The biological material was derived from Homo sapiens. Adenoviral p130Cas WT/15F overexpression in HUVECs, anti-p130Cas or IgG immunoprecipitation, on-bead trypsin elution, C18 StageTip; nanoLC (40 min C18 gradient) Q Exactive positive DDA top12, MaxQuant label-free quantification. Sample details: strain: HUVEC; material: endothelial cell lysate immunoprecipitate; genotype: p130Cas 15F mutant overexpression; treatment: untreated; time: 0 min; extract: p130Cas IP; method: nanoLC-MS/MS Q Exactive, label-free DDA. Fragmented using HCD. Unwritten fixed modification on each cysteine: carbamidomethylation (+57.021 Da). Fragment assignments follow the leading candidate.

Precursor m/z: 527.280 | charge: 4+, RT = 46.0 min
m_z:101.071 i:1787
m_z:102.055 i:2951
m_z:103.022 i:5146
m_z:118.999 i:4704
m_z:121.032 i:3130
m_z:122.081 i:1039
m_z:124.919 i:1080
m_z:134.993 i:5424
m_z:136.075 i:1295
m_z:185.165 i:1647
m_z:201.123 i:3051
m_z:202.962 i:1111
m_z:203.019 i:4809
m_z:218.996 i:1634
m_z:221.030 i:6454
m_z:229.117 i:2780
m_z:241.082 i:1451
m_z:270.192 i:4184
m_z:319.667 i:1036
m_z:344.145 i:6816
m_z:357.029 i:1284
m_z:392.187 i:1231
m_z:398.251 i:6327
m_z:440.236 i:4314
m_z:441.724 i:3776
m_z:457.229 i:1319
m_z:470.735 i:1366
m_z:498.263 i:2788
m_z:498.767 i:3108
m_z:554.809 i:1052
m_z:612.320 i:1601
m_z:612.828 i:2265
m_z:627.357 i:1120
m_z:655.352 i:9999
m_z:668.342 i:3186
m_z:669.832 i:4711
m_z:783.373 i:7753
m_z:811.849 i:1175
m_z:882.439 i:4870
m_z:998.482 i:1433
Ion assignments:
- y3 +HQR, 440.236
- y5 +LD, 668.342
- y6 +D, 783.373
- y6++, 392.187
- y7 +V, 882.439
- y7++, 441.724
- y8++ +L, 498.263
- y9++ +L, 554.809
- y10++ +D, 612.320
- y11++ +D, 669.832
- b2 +RL, 270.192
- b3 +Q, 398.251
- b5 +QE, 655.352
- b8 +LDD, 998.482
- b10++ +LL, 612.828
- b5-NH3++, 319.667
- a5, 627.357
- internal LD-CO, 201.123
- internal LD, 229.117
- internal LDD, 344.145
- internal LDDL, 457.229
- Q immonium, 101.071
- E immonium, 102.055
- y8++ isotope, 498.767
Interpretation: RLQQELDDLLVDLDHQR
ID confidence: confident
Theoretical neutral mass: 2105.0865 Da; Intensity explained: 66%; Observed mass: 2105.091 Da; Order not fixed by the main ion series: R1-L2, Q4-E5, L13-D14, H15-R17